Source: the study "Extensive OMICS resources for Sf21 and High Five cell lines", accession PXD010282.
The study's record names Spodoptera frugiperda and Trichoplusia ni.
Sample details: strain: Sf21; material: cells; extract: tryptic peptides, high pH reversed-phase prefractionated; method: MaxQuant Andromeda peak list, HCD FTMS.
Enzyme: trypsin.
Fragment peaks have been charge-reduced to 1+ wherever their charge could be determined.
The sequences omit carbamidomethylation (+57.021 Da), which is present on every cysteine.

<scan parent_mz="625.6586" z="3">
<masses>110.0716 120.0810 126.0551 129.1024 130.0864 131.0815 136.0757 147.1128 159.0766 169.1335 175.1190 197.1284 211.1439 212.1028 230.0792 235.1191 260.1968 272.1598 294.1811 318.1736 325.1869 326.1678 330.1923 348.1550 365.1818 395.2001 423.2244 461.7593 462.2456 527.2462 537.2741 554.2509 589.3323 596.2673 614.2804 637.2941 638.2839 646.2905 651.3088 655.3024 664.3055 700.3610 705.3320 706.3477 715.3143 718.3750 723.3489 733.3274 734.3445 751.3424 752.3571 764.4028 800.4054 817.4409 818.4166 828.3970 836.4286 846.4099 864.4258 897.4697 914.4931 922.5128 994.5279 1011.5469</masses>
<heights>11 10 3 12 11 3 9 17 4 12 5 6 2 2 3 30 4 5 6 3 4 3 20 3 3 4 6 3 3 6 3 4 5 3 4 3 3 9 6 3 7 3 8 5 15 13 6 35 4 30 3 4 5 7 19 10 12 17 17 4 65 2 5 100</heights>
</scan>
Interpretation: HPLNSDSIPPVENNTIK
Confidence: high
Modified residues: none | Formula: C81H131N23O28 | Calculated mass: 1873.9534 Da | Matched intensity: 76% | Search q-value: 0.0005 | Measured neutral mass: 1873.954 Da
Marked peaks:
147.1128,y1+
260.1968,y2+
589.3323,y5+
718.3750,y6+
817.4409,y7+
914.4931,y8+
1011.5469,y9+
235.1191,b2+
462.2456,b4+
664.3055,b6+
751.3424,b7+
864.4258,b8+
129.1024,y1-H2O+
130.0864,y1-NH3+
700.3610,y6-H2O+
897.4697,y8-NH3+
994.5279,y9-NH3+
330.1923,b3-H2O+
646.2905,b6-H2O+
733.3274,b7-H2O+
846.4099,b8-H2O+
836.4286,a8+
169.1335,int. PV-CO
197.1284,int. PV
211.1439,int. PL
294.1811,int. PPV
325.1869,int. PLN
423.2244,int. PPVE
527.2462,int. PLNSD
614.2804,int. PLNSDS
651.3088,int. PPVENN
655.3024,int. PVENNT
110.0716,Imm-H